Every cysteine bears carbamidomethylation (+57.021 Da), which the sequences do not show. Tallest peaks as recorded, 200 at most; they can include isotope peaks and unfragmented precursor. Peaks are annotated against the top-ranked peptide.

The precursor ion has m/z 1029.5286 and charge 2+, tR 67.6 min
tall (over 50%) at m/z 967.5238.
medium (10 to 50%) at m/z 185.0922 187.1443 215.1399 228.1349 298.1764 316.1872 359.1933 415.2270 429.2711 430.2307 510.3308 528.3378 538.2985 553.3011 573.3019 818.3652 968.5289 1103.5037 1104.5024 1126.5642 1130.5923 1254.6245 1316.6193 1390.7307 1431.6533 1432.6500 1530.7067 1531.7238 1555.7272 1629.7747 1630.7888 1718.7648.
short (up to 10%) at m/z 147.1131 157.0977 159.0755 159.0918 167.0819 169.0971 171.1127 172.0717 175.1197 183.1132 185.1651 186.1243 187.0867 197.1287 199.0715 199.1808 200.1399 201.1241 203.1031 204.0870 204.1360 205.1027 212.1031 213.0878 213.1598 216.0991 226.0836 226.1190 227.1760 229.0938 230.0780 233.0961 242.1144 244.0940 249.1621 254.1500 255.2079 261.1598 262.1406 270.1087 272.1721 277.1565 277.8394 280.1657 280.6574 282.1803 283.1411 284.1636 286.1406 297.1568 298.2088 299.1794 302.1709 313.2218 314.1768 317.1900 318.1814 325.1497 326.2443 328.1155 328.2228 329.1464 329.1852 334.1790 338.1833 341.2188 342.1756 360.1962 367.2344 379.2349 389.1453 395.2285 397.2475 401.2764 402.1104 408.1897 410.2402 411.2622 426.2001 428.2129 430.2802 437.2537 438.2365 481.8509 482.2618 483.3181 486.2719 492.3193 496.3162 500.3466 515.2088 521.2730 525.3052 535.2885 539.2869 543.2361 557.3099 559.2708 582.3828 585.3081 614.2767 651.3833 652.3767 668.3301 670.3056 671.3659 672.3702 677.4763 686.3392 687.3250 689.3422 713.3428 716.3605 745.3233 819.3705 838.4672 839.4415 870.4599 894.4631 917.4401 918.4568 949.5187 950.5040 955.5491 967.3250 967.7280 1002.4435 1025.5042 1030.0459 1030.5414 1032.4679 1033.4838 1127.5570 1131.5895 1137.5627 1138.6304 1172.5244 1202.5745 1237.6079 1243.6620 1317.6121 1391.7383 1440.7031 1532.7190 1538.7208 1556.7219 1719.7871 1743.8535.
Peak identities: 147.1131 [y1], 262.1406 [y2], 359.1933 [y3], 430.2307 [y4], 559.2708 [y5], 687.3250 [y6], 818.3652 [y7], 917.4401 [y8], 1032.4679 [y9], 1103.5037 [y10], 1202.5745 [y11], 1316.6193 [y12], 1431.6533 [y13], 1530.7067 [y14], 1629.7747 [y15], 203.1031 [b2], 316.1872 [b3], 429.2711 [b4], 528.3378 [b5], 955.5491 [b9], 670.3056 [y6-NH3], 185.0922 [b2-H2O], 298.1764 [b3-H2O], 411.2622 [b4-H2O], 510.3308 [b5-H2O], 838.4672 [b8-H2O], 401.2764 [a4], 500.3466 [a5], 286.1406 [internal VAD], 326.2443 [internal LLV], 329.1464 [internal VDN], 426.2001 [internal QEAP], 428.2129 [internal VVDN], 299.1794 [b3-H2O iso1], 317.1900 [b3 iso1], 360.1962 [y3 iso1], 819.3705 [y7 iso1], 1104.5024 [y10 iso1], 1317.6121 [y12 iso1], 1432.6500 [y13 iso1], 1630.7888 [y15 iso1]
ID: TTLLVVDNVADVMQEAPDK, probability 0.99
Intensity explained: 37%; Backbone bonds with an ion: 17 of 18; Precursor neutral mass: 2057.043 Da; Residues whose order the peaks leave open: none
Probably mixed in: TILNGGIFLYPPTVSAPNGK, 2+, precursor 1030.07. Ions: 204.1360 [y2], 215.1399 [b2], 328.2228 [b3], 573.3019 [y6], 672.3702 [y7], 967.5238 [y10], 1130.5923 [y11], 1243.6620 [y12], 1390.7307 [y13]

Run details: Protease: trypsin. Precursor fragmentation: HCD.